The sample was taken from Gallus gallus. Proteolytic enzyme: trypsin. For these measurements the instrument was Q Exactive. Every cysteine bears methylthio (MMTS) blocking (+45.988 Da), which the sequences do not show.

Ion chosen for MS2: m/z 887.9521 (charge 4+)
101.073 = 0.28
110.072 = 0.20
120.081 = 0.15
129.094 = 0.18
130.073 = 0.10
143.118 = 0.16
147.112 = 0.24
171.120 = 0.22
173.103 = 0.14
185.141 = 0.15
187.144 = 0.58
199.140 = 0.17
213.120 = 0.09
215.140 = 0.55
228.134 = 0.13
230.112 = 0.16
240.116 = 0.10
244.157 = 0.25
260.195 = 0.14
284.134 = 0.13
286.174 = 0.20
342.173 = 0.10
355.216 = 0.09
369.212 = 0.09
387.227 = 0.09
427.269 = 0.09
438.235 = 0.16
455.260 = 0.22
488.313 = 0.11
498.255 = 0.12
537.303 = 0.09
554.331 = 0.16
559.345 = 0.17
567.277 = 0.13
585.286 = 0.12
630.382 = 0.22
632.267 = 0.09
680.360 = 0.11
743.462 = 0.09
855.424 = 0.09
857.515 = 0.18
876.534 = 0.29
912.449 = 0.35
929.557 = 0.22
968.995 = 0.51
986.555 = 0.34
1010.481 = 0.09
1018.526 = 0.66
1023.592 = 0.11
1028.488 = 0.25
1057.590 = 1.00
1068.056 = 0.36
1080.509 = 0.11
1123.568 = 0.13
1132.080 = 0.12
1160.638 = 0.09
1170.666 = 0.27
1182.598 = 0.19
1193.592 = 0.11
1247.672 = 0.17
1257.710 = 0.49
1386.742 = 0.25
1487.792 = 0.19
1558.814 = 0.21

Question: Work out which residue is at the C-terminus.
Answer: K, lysine.

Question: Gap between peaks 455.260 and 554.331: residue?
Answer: The peaks are 99.071 apart, matching valine (V) with residue mass 99.068.

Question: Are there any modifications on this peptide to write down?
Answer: No, there is none to report.

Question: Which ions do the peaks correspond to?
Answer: 110.07 (immonium H); 120.08 (immonium F); 143.12 (a2); 147.11 (y1); 228.13 (b3); 342.17 (b4); 438.24 (b5-17); 455.26 (b5); 537.30 (b6-17); 554.33 (b6); 855.42 (y15(2+)); 876.53 (y8); 912.45 (y16(2+)); 969.00 (y17(2+)); 1018.53 (y18(2+)); 1023.59 (y9); 1068.06 (y19(2+)); 1123.57 (y20-17(2+)); 1132.08 (y20(2+)); 1160.64 (y10); 1182.60 (y21(2+)); 1247.67 (y11)

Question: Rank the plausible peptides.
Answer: AVGNIVTGTDEQTQVVLNCEALSHFPALLTHPK (confidence 0.99)

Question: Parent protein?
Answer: Importin subunit alpha (RCJMB04_6g17, Q5ZLF7), residues 307 to 339; the same sequence is also encoded elsewhere (other genes: 1).

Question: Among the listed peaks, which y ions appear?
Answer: y1, y8, y9, y10, y11, y15, y16, y17, y18, y19, y20 and y21.

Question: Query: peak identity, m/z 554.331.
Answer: The peak at m/z 554.331 is assigned to b6, which represents the first 6 residues (AVGNIV), charge 1+.

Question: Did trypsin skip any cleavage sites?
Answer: It has none.